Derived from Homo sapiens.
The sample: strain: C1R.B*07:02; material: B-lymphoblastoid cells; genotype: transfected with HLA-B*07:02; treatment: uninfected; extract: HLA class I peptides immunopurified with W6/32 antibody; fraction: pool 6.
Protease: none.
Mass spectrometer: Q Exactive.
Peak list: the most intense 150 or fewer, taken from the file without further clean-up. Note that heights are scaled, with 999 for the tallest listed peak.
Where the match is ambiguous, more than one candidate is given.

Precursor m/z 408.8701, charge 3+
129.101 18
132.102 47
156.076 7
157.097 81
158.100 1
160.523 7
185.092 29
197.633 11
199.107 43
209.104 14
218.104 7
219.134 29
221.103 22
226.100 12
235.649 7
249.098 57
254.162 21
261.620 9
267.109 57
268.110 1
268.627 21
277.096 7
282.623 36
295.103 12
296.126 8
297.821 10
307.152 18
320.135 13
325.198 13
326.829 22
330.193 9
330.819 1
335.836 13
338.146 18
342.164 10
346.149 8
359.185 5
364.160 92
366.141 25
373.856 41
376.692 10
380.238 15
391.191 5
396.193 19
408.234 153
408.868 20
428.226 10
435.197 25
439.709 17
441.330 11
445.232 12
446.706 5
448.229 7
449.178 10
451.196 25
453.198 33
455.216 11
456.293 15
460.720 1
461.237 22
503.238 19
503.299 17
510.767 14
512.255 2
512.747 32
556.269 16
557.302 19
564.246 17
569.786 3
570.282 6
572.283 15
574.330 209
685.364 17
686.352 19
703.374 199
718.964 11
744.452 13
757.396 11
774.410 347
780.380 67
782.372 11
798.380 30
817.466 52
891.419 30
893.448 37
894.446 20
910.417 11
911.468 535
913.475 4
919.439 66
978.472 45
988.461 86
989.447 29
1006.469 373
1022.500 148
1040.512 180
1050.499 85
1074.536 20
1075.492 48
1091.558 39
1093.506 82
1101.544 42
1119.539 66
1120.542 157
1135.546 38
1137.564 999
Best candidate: SPEHAEARQSL (prob. 99%)
Matched intensity: 73% | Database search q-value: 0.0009 | Measured neutral mass: 1223.588 Da | Order not shown by the fragments: none
Fragment assignments: 132.102 (y1+) | 157.097 (a2+) | 158.100 (a2+ iso1) | 185.092 (b2+) | 209.104 (HA internal) | 219.134 (y2+) | 226.100 (b4++) | 249.098 (EH-H2O internal) | 261.620 (b5++) | 267.109 (EH internal) | 268.110 (EH internal iso1) | 296.126 (b3-H2O+) | 320.135 (EHA-H2O internal) | 338.146 (EHA internal) | 346.149 (PEH-H2O internal) | 364.160 (PEH internal) | 408.868 (precursor+++) | 428.226 (AEAR internal) | 435.197 (PEHA internal) | 439.709 (b8++) | 451.196 (b4+) | 503.299 (y4+) | 557.302 (y5-NH3+) | 574.330 (y5+) | 685.364 (y6-H2O+) | 686.352 (y6-NH3+) | 703.374 (y6+) | 774.410 (y7+) | 911.468 (y8+) | 978.472 (a9+) | 988.461 (b9-H2O+) | 989.447 (b9-NH3+) | 1006.469 (b9+) | 1022.500 (y9-H2O+) | 1040.512 (y9+) | 1075.492 (b10-H2O+) | 1093.506 (b10+) | 1120.542 (y10-NH3+) | 1137.564 (y10+)